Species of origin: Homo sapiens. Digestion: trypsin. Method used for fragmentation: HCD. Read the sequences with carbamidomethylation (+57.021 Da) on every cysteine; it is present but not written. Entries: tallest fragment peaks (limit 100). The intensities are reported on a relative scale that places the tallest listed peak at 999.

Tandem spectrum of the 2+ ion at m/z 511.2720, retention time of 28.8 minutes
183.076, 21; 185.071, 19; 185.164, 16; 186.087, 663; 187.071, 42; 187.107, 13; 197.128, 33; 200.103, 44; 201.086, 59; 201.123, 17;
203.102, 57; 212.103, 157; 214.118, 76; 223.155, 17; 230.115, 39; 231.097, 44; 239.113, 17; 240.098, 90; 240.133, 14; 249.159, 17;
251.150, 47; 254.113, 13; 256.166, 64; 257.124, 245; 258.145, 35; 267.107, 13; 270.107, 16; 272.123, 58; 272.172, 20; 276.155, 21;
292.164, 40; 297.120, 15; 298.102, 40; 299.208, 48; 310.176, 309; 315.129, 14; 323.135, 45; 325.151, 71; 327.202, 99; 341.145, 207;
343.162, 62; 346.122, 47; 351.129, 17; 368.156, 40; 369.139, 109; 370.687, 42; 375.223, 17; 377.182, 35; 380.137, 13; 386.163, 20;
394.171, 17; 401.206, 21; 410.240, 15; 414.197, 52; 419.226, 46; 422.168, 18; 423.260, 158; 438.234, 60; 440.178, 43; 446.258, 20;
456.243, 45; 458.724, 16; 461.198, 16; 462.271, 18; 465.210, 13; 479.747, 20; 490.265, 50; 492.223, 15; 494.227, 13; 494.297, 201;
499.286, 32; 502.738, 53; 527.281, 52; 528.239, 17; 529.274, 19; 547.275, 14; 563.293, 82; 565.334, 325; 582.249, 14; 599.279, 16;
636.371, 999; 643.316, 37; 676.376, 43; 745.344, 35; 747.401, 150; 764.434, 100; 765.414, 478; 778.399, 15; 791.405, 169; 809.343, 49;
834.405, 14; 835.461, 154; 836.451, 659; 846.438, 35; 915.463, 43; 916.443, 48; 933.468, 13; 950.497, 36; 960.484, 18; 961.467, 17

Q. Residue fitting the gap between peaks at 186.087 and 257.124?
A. Measured gap 71.037 versus residue mass 71.037: a match to alanine (A).

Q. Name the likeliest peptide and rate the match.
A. ANAQ[+0.9840]AAALYK
How sure: very high, 99%

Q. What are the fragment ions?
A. y6+ 636.371; b2+ 186.087; y8+ 836.451; y7+ 765.414; y5+ 565.334; y2+ 310.176; b3+ 257.124; y4+ 494.297; y3+ 423.260; b4-NH3+ 369.139; internal AAAL 327.202; b3-NH3+ 240.098; internal AAA 214.118; internal AAL 256.166; internal AQ[+0.9840]AA 343.162; internal AQ[+0.9840] 201.086; internal AQ[+0.9840]A 272.123; internal AALY 419.226; b5-NH3+ 440.178; b4-H2O+ 368.156; y2-H2O+ 292.164; y9+ 950.497; b4+ 386.163; b3-H2O+ 239.113; b6+ 528.239; b7+ 599.279; b7-NH3+ 582.249; internal NAQ[+0.9840] 315.129; y9-NH3+ 933.468